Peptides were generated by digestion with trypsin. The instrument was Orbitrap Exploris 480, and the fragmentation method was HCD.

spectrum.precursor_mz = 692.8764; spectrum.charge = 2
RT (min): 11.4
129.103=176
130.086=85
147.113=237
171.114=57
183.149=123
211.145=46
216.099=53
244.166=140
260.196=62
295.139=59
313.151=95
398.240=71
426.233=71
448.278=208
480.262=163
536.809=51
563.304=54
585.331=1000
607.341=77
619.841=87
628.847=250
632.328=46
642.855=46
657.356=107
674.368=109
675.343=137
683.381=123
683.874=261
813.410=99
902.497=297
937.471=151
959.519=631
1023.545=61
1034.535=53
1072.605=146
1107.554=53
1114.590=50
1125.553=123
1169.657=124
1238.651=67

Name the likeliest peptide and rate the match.
AGSPIGPNKDTSIK
Posterior probability: 99%

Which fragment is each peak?
y1 +K: 147.113
y2 +I: 260.196
y4 +TS: 448.278
y5 +D: 563.304
y8 +PNK: 902.497
y9 +G: 959.519
y9²⁺: 480.262
y10 +I: 1072.605
y10²⁺: 536.809
y11 +P: 1169.657
y11²⁺: 585.331
y12²⁺ +S: 628.847
y13²⁺ +G: 657.356
b3 +AGS: 216.099
b4 +P: 313.151
b5 +I: 426.233
b10: 937.471
b12 +TS: 1125.553
b13 +I: 1238.651
y1-H2O: 129.103
y1-NH3: 130.086
y6-NH3: 674.368
y12-H2O²⁺: 619.841
b4-H2O: 295.139
b12-H2O: 1107.554
a5: 398.240
precursor-H2O²⁺: 683.874
int IG: 171.114
int PI-CO: 183.149
int PI: 211.145

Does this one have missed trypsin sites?
1 skipped, after K9.

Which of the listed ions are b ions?
b3, b4, b5, b10, b12 and b13.

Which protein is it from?
5,10-methylenetetrahydromethanopterin reductase (mer, Q6M159, Methanococcus maripaludis), residues 297 to 310.

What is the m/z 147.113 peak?
m/z 147.113 represents y1, namely the last residue (K), charge 1+.